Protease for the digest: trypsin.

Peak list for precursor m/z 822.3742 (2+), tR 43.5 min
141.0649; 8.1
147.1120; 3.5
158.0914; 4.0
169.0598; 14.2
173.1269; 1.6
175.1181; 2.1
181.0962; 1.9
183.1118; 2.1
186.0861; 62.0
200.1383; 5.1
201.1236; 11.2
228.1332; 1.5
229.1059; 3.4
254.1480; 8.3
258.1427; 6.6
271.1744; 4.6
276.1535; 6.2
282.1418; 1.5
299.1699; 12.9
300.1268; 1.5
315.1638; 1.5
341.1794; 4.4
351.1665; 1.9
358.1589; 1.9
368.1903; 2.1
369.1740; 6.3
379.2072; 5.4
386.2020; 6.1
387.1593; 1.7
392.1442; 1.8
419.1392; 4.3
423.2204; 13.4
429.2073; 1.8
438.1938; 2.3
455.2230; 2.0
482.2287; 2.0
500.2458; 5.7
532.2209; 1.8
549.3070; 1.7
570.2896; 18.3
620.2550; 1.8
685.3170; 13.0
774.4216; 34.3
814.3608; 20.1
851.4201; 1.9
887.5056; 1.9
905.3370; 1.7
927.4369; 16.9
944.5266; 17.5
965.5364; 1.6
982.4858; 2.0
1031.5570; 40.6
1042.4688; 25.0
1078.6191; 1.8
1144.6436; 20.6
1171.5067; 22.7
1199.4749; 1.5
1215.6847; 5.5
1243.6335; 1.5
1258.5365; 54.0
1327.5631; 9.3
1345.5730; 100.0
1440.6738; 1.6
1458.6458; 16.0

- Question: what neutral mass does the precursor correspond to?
  Applying (m/z − 1.00728) × 2 yields 1642.734 Da.

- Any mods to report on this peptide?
  No, there is none to report.

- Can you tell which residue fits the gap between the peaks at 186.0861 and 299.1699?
  The peaks are 113.0838 apart, matching leucine or isoleucine (L/I) with residue mass 113.0841.

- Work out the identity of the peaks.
  147.1120 y1 +K
276.1535 y2 +E
423.2204 y3 +F
570.2896 y4 +F
685.3170 y5 +D
814.3608 y6 +E
927.4369 y7 +I
1042.4688 y8 +D
1171.5067 y9 +E
1258.5365 y10 +S
1345.5730 y11 +S
1458.6458 y12 +I
186.0861 b2 +AN
299.1699 b3 +I
386.2020 b4 +S
258.1427 y2-H2O
1327.5631 y11-H2O
169.0598 b2-NH3
282.1418 b3-NH3
368.1903 b4-H2O
369.1740 b4-NH3
455.2230 b5-H2O
158.0914 a2
271.1744 a3
173.1269 internal-IS-CO
183.1118 internal-IS-H2O
200.1383 internal-NI-CO
201.1236 internal-IS
228.1332 internal-NI
315.1638 internal-NIS
358.1589 internal-EDI
392.1442 internal-EDF
419.1392 internal-SSED

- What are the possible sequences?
  * ANISSEDIEDFFEK 99%